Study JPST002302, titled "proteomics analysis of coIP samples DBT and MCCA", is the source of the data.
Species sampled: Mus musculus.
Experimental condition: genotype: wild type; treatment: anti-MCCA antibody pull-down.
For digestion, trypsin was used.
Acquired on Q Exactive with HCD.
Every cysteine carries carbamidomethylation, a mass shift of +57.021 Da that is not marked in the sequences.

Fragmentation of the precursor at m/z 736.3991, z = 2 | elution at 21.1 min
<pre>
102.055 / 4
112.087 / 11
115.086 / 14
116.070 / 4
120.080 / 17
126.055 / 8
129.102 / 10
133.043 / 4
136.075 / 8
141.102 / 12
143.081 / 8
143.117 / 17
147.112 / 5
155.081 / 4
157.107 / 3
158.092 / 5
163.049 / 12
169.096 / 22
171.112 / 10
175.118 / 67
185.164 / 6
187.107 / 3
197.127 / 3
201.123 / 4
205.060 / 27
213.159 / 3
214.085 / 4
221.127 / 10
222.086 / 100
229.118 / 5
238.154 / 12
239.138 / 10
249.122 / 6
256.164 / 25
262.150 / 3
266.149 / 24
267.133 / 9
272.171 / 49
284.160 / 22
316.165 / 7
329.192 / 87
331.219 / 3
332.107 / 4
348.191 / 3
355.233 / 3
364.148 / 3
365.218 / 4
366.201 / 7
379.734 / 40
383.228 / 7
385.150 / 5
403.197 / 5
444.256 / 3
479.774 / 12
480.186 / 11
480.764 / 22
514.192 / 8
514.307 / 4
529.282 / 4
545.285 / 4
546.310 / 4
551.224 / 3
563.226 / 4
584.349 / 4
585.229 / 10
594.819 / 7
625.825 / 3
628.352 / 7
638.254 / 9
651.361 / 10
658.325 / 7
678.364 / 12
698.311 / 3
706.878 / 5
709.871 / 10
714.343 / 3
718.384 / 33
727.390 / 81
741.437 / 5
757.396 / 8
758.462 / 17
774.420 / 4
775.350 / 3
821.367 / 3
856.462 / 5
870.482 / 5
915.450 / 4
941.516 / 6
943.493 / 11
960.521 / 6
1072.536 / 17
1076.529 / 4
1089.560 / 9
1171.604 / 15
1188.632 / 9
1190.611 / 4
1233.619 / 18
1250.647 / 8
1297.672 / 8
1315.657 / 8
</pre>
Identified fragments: 175.118: y1 +R, 331.219: y2 +R, 758.462: y6, 379.734: y6²⁺, 960.521: y8 +SD, 480.764: y8²⁺, 1089.560: y9 +E, 545.285: y9²⁺, 1188.632: y10 +V, 594.819: y10²⁺, 651.361: y11²⁺ +L, 284.160: b2 +[Acetyl]-QL, 383.228: b3 +V, 1297.672: b11, 157.107: y1-H2O, 158.092: y1-NH3, 514.307: y4-NH3, 628.352: y5-NH3, 741.437: y6-NH3, 856.462: y7-NH3, 943.493: y8-NH3, 1072.536: y9-NH3, 1171.604: y10-NH3, 266.149: b2-H2O, 267.133: b2-NH3, 365.218: b3-H2O, 366.201: b3-NH3, 143.081: a1, 256.164: a2, 355.233: a3, 727.390: p-H2O²⁺, 332.107: internal-ESD, 102.055: imm. E, 112.087: imm. R-NH3
Peptide: [Acetyl]-QLVESDINSLRR - toss-up, 60%
Neutral mass: 1470.784 Da